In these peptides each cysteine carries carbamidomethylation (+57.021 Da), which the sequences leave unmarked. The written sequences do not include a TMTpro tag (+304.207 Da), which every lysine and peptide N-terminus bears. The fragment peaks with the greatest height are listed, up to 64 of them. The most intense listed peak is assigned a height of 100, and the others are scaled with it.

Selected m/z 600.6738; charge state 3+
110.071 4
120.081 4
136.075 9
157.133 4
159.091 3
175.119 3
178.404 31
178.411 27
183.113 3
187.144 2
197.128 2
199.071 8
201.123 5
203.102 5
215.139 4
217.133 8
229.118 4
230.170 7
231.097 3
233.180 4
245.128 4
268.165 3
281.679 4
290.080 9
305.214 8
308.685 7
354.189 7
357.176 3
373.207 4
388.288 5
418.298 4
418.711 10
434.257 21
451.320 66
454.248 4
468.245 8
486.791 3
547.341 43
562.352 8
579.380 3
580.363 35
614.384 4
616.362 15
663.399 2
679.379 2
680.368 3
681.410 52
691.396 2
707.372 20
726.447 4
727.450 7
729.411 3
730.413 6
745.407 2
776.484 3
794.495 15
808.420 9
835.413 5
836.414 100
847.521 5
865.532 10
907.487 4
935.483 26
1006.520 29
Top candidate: EICEVALTEK
P(correct): 99%
Chemical formula: C66[13C]14H136N14[15N]4O25S
Theoretical neutral mass: 1798.9996 Da
Precursor error: -0.0 ppm
Share of listed intensity explained: 68%
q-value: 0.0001
From protein: Inhibitor of Bruton tyrosine kinase (IBTK, Q9P2D0)
Taxon: Homo sapiens
Order taken from the database: none
Fragment annotation:
110.071 4 none
120.081 4 none
136.075 9 none
157.133 4 none
159.091 3 none
175.119 3 none
178.404 31 none
178.411 27 none
183.113 3 none
187.144 2 int LT-CO
197.128 2 int LT-H2O
199.071 8 none
201.123 5 int EV-CO
203.102 5 int TE-CO
215.139 4 int LT
217.133 8 none
229.118 4 int EV
230.170 7 none
231.097 3 int TE
233.180 4 none
245.128 4 none
268.165 3 none
281.679 4 y2-H2O^2
290.080 9 int CE
305.214 8 cleaved tag
308.685 7 none
354.189 7 none
357.176 3 none
373.207 4 none
388.288 5 none
418.298 4 none
418.711 10 none
434.257 21 b1
451.320 66 y1
454.248 4 none
468.245 8 none
486.791 3 none
547.341 43 b2
562.352 8 y2-H2O
579.380 3 none
580.363 35 y2
614.384 4 none
616.362 15 none
663.399 2 y3-H2O
679.379 2 a3
680.368 3 none
681.410 52 y3
691.396 2 none
707.372 20 b3
726.447 4 none
727.450 7 none
729.411 3 none
730.413 6 none
745.407 2 none
776.484 3 y4-H2O
794.495 15 y4
808.420 9 a4
835.413 5 none
836.414 100 b4
847.521 5 y5-H2O
865.532 10 y5
907.487 4 a5
935.483 26 b5
1006.520 29 b6

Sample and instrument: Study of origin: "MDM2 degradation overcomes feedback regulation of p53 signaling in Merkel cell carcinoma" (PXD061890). Sample origin: Homo sapiens. Enzymatic digestion was performed using trypsin. These are HCD spectra acquired on Orbitrap Fusion Lumos.